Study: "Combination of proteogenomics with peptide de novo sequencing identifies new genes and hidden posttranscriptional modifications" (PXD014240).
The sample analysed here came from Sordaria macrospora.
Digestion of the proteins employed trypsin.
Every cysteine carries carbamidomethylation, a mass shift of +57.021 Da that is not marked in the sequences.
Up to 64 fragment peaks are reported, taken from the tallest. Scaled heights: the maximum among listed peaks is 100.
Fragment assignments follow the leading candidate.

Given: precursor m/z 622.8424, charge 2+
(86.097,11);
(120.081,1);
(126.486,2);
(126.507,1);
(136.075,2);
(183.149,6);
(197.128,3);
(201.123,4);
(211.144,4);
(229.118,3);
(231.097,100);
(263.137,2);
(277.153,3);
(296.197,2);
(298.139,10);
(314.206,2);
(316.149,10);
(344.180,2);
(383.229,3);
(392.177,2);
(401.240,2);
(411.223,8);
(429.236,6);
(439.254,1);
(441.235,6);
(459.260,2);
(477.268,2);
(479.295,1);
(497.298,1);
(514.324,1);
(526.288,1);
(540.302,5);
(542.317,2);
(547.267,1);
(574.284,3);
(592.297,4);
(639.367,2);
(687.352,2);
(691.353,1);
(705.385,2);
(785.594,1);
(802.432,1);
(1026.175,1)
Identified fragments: 231.097 y2 +PD, 344.180 y3 +L, 441.235 y4 +P, 540.302 y5 +V, 229.118 b2 +LD, 316.149 b3 +S, 429.236 b4 +L, 542.317 b5 +I, 705.385 b6 +Y, 298.139 b3-18, 411.223 b4-18, 201.123 a2, 401.240 a4, 514.324 a5, 183.149 PL-28 internal, 197.128 VP internal, 211.144 PL internal, 263.137 YV internal, 277.153 IY internal, 296.197 SLI-18 internal, 314.206 SLI internal, 477.268 SLIY internal, 86.097 imm L/I, 136.075 imm Y
Call: LDSLIYVPLPD (confidence 99%)
PTMs: none
Theoretical neutral mass: 1243.6700 Da
Bond coverage: 8 of 10
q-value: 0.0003
Measured neutral mass: 1243.670 Da
Order not fixed by the main ion series: L1-D2, P10-D11